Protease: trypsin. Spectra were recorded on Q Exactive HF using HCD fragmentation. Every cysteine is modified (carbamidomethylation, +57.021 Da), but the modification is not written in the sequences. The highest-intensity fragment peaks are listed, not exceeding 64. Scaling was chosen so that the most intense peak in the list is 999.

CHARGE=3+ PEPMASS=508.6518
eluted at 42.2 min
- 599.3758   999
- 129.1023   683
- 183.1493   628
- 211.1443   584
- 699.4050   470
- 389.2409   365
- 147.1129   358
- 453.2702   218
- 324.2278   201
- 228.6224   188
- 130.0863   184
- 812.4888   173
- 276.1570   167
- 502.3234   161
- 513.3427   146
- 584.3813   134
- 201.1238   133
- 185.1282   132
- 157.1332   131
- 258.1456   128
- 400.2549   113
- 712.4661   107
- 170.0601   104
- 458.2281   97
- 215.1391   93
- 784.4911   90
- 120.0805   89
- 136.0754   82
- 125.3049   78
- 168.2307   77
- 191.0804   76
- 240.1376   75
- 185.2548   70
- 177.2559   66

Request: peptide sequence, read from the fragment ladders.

Charge 3+ and m/z 508.6518 put the neutral mass of the precursor at 1522.934 Da.

The y-ion series, read from the C-terminus, with a start of 19.018 (water plus a proton):
y1 147.1129: +128.0951 = K
y2 276.1570: +129.0441 = E
y3 389.2409: +113.0839 = L/I
y4 502.3234: +113.0825 = L/I
y5 599.3758: +97.0524 = P
y6 712.4661: +113.0903 = L/I
Remainder from the last y ion to MH+: 811.47 = unidentified residues

Start at 1.007 (a proton) and follow the b series from the N-terminus:
b? 400.2549: +399.2476 = unidentified residues
b? 513.3427: +113.0878 = L/I
b? 584.3813: +71.0386 = A
b? 699.4050: +115.0237 = D
b? 812.4888: +113.0838 = L/I

Sequence with mass gaps: [gap 399.2476]LADLLPLLEK. Mass does not tell L from I, so L stands for either.

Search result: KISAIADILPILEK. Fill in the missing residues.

- KISA: calculated 399.248, observed 399.2476
The whole peptide comes to 1522.933 Da, against 1522.934 measured.

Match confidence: firm
Identified fragments:
mz,ion
147.1129,y1
276.1570,y2
389.2409,y3
502.3234,y4
599.3758,y5
712.4661,y6
400.2549,b4
513.3427,b5
584.3813,b6
699.4050,b7
812.4888,b8
129.1023,y1-H2O
130.0863,y1-NH3
258.1456,y2-H2O
784.4911,a8
157.1332,internal AI-CO
183.1493,internal LP-CO
185.1282,internal AI
201.1238,internal IS
211.1443,internal LP
324.2278,internal ILP
453.2702,internal PILE